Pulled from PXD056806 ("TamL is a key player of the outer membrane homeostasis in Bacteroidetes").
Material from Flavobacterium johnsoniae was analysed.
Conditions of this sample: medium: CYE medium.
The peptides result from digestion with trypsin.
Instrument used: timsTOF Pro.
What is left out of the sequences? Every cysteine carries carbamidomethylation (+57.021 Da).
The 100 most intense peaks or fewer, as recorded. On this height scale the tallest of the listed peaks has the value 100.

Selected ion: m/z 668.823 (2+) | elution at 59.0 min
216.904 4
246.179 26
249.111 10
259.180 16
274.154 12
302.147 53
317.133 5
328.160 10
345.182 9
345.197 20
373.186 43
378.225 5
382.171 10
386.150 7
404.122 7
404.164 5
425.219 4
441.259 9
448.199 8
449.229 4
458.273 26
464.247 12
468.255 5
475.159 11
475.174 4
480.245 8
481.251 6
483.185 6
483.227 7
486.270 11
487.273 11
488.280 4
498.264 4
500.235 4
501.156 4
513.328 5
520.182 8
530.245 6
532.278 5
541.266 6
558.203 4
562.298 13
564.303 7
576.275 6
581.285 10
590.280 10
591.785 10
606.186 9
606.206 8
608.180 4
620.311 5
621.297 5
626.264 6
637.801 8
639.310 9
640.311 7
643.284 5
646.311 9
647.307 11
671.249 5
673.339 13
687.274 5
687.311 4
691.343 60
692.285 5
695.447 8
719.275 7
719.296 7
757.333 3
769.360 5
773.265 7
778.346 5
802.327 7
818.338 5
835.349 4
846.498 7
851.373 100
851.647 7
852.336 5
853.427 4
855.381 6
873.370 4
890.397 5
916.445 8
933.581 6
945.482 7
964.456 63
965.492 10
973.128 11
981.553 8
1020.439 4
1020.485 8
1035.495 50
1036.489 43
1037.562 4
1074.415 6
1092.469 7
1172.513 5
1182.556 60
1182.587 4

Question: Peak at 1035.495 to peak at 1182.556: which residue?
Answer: The gap equals 147.061 and corresponds to phenylalanine (F), which has a residue mass of 147.068.

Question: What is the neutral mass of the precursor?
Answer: 1335.631 Da, found by subtracting 1.00728 from the m/z and multiplying the difference by 2.

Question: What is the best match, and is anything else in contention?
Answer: GPFALCENAMVK (99%)

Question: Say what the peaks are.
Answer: 851.373: y7 | 964.456: y8 | 691.343: y6 | 1182.556: y10 | 302.147: b3 | 1035.495: y9 | 373.186: b4 | 246.179: y2 | 458.273: a5 | 562.298: y5 | 673.339: y6-H2O | 274.154: a3 | 475.159: internal-CENA | 486.270: b5 | 591.785: y10^2 | 404.122: internal-CEN | 468.255: b5-H2O | 1172.513: b11-H2O | 757.333: b7-H2O

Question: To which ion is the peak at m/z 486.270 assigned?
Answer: That's b5 at m/z 486.270, in other words the first 5 residues (GPFAL), charge 1+.